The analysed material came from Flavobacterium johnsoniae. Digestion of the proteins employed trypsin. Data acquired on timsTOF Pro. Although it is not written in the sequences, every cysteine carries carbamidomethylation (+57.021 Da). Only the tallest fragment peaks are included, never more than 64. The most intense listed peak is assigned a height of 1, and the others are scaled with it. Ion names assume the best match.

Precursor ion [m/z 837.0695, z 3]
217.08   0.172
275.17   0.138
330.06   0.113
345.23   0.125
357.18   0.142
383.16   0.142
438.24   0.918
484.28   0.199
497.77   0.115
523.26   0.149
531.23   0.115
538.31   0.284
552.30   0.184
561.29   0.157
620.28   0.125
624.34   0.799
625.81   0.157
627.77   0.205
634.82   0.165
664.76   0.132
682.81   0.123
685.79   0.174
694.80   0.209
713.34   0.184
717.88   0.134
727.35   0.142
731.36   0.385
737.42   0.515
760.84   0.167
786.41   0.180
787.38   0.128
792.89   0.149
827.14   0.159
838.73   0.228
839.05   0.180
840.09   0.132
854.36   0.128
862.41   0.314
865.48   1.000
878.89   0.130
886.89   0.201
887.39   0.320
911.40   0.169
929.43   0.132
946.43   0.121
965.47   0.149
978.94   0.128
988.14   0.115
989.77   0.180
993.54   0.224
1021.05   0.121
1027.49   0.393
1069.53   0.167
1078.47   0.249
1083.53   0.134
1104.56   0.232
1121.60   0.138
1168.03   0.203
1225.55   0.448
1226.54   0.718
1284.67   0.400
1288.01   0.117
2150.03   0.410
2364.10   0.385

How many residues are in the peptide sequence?
A total of 21 residues.

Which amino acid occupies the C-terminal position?
That is lysine (K).

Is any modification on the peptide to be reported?
Nope.

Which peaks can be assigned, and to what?
275.17,y2
438.24,y3
624.34,y5
737.42,y6
865.48,y7
993.54,y8
1121.60,y9
561.29,y9^2+
1284.67,y10
531.23,b5
731.36,b7
862.41,b8
1078.47,b10
1225.55,b11
694.80,b12^2+
886.89,b15^2+
1104.56,y9-NH3
552.30,y9-H2O^2+
713.34,b7-H2O
357.18,b7-H2O^2+
946.43,b9-NH3
685.79,b12-H2O^2+
1027.49,b18-H2O^2+
217.08,int. ES
887.39,b15^2+ iso1

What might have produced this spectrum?
1) DSKAESLMTDFYQQQISVYQK [secure]

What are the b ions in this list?
b5, b7, b8, b10, b11, b12 and b15.

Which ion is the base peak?
The signal at m/z 865.48 is annotated y7: the last 7 residues (QISVYQK), charge 1+.

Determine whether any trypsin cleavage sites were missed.
Missed cleavages: 1; C-terminal to K3.